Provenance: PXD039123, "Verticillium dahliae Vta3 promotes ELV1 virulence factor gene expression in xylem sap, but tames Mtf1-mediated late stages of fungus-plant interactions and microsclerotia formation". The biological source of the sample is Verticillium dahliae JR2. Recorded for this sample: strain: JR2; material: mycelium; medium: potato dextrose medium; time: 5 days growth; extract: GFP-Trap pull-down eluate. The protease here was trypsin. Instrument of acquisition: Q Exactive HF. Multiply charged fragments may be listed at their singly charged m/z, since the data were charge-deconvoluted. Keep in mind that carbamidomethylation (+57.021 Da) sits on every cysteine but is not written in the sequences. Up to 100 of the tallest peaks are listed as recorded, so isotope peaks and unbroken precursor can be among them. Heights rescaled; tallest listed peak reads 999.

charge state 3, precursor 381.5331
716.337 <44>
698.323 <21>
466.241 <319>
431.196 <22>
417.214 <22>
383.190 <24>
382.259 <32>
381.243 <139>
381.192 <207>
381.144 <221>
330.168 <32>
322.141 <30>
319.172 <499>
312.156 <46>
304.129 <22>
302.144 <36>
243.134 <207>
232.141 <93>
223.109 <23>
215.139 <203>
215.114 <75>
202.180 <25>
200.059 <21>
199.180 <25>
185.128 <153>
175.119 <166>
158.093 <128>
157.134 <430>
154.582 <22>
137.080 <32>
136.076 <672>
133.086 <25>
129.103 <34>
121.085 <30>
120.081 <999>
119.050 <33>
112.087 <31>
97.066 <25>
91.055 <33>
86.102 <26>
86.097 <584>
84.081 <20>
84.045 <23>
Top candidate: AILESYFSGR
P(correct): 0.99
Modified residues: none
Formula: C52H79N13O16
Monoisotopic mass: 1141.5768 Da
Error: +0.6 ppm
Interpreted peaks: immonium E-H2O at 84.045, immonium L/I at 86.097, immonium R-NH3 at 112.087, immonium F at 120.081, immonium F+i at 121.085, immonium Y at 136.076, immonium Y+i at 137.080, a2 at 157.134, y1-NH3 at 158.093, y1 at 175.119, b2 at 185.128, y2-NH3 at 215.114, internal-LE-CO at 215.139, y2 at 232.141, internal-LE at 243.134, y3-NH3 at 302.144, internal-LES-H2O at 312.156, y3 at 319.172, internal-LES at 330.168, y4 at 466.241, y6-H2O at 698.323, y6 at 716.337